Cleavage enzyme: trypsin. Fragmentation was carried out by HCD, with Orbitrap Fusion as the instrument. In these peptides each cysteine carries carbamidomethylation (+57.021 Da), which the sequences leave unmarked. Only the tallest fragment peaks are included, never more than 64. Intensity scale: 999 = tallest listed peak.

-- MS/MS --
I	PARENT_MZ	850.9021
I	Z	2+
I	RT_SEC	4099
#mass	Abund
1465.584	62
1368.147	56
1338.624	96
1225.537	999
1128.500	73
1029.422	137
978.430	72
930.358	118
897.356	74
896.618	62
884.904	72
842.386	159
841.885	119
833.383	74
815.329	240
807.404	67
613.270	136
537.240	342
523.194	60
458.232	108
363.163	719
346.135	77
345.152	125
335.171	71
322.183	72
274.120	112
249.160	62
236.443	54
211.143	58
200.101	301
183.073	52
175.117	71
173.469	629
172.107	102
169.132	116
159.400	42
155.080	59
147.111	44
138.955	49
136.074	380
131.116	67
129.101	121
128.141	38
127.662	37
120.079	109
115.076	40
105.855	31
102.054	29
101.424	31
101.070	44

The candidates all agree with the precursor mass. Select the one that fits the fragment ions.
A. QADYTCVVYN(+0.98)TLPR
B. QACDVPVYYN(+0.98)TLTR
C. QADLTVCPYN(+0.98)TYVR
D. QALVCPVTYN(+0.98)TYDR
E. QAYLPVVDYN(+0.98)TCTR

Option E, QAYLPVVDYN(+0.98)TCTR. Matched b and y ions per candidate: 2 for A, 2 for B, 3 for C, 2 for D and 10 for E.

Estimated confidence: 0.98
Fragment assignments: 175.117: y_1 +R, 537.240: y_4 +TCT, 815.329: y_6 +YN(+0.98), 930.358: y_7 +D, 1029.422: y_8 +V, 1225.537: y_10 +PV, 613.270: y_10²⁺, 1338.624: y_11 +L, 200.101: b_2 +QA, 363.163: b_3 +Y, 183.073: b_2-NH3, 345.152: b_3-H2O, 346.135: b_3-NH3, 458.232: b_4-H2O, 101.070: a_1, 172.107: a_2, 335.171: a_3, 841.885: prec-H2O²⁺, 842.386: prec-NH3²⁺, 211.143: LP internal, 136.074: imm Y